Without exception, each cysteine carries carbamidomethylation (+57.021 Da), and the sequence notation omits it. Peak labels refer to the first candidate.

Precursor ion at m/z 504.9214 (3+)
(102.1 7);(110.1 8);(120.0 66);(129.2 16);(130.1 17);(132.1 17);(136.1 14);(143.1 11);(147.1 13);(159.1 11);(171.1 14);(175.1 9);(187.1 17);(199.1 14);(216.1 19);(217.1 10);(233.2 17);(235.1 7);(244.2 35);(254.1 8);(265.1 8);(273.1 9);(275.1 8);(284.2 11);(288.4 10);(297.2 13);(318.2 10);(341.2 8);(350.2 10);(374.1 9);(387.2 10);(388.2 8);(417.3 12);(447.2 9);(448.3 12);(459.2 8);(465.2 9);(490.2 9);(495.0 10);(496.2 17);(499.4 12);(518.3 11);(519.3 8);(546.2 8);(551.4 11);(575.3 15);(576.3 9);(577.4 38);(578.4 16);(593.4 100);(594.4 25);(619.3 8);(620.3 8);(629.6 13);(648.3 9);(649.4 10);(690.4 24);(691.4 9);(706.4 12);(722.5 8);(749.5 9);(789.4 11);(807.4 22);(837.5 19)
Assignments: 110.1 = Imm-H, 129.2 = y1-H2O, 130.1 = y1-NH3, 136.1 = Imm-Y, 147.1 = y1, 159.1 = Imm-W, 216.1 = a2, 244.2 = b2, 284.2 = y2, 297.2 = y5 2+ or b5 2+, 496.2 = y4, 518.3 = b4-H2O, 575.3 = y5-H2O or b5-H2O, 593.4 = y5, 594.4 = y5 isotope, 706.4 = b6 or y6, 789.4 = b7-H2O, 807.4 = y7 or b7
Matches:
* GWEYGITIPPDHK | 99%
Formula: C71H101N17O20 | Intensity explained: 39% | Bonds covered: 5 of 12 | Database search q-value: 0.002 | Protein: Myoferlin (MYOF, Q9NZM1) | Position in protein: 992-1004 | Species: Homo sapiens | Order not fixed by the main ion series: G1-W2, E3-I8, P10-D11

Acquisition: The sample under study is from Homo sapiens. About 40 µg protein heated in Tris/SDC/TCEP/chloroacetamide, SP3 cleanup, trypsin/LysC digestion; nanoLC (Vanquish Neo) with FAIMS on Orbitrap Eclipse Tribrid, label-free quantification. Protease used: trypsin. Spectra from Orbitrap Eclipse, fragmentation method HCD. Fragment masses are of low resolution, good to about 0.5 m/z.